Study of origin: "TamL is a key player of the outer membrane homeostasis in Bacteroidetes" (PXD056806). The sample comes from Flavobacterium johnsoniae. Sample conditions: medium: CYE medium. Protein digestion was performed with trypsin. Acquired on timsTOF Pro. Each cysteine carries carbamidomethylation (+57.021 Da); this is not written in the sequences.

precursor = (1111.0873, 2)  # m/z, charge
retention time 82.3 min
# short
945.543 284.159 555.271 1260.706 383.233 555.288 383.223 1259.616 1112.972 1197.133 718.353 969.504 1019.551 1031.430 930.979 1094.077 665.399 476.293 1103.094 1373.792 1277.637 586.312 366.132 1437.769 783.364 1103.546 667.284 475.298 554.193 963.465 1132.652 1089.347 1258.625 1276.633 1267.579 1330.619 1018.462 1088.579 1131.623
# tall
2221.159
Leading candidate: SPVVGDYMLQSVPLNFLVDK (confidence 90%)
Molecular formula: C102H161N23O30S
Precursor mass error: +4.5 ppm
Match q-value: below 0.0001
Taxon: Flavobacterium johnsoniae
Order not fixed by the main ion series: S1-V3, G5-D6, M8-Q10, S11-V12, P13-K20
Labelled peaks: {"y8": 945.543, "y10": 1131.623, "y17(2+)": 969.504, "b3": 284.159, "b4": 383.233, "b6": 555.271, "b7": 718.353, "b12": 1276.633, "b12-H2O": 1258.625, "b12-NH3": 1259.616, "p": 2221.159, "b12+i": 1277.637}